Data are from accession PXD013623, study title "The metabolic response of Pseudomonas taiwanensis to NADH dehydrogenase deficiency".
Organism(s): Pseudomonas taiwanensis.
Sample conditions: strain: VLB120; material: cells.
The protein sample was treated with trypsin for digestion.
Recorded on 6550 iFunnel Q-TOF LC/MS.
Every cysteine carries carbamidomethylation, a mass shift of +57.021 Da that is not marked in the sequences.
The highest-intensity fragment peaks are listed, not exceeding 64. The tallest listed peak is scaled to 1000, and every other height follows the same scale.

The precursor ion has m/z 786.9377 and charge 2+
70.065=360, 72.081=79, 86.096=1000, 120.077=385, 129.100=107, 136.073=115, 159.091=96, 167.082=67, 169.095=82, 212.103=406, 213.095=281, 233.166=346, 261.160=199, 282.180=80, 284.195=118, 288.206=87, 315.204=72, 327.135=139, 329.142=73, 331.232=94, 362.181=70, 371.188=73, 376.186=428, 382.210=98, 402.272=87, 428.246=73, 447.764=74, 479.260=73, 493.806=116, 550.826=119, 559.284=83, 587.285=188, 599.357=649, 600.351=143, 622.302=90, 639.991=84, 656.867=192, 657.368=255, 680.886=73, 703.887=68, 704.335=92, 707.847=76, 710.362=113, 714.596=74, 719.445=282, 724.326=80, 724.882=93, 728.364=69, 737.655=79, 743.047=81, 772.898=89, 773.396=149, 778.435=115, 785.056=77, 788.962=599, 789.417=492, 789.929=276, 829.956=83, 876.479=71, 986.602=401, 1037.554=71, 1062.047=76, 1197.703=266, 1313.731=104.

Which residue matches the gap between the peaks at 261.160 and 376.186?
Observed 115.026, residue mass 115.027, matched to aspartate (D).

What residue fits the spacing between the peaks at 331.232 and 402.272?
Difference 71.040, in line with alanine (A) (residue mass 71.037).

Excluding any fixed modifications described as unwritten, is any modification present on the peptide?
No reportable modification.

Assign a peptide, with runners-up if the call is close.
1. LFDPNPAVGFLALAK: 99%

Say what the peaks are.
  86.096 immonium L/I
  599.357 y12 2+
  376.186 b3
  212.103 PN internal
  986.602 y10
  70.065 immonium P
  233.166 a2
  719.445 y7
  1197.703 y12
  657.368 y13 2+ 13C
  261.160 b2
  656.867 y13 2+
  587.285 b5
  550.826 y11 2+
  493.806 y10 2+
  778.435 precursor-NH3 2+
  382.210 NPAV internal
  331.232 y3
  402.272 y4
  559.284 a5
  169.095 PA internal
  72.081 immonium V
  479.260 PNPAV internal

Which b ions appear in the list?
b2, b3 and b5.

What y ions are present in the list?
y3, y4, y7, y10, y11, y12 and y13.

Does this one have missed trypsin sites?
No missed sites.

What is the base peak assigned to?
At m/z 86.096 the ion is immonium L/I, which denotes the immonium ion of leucine or isoleucine.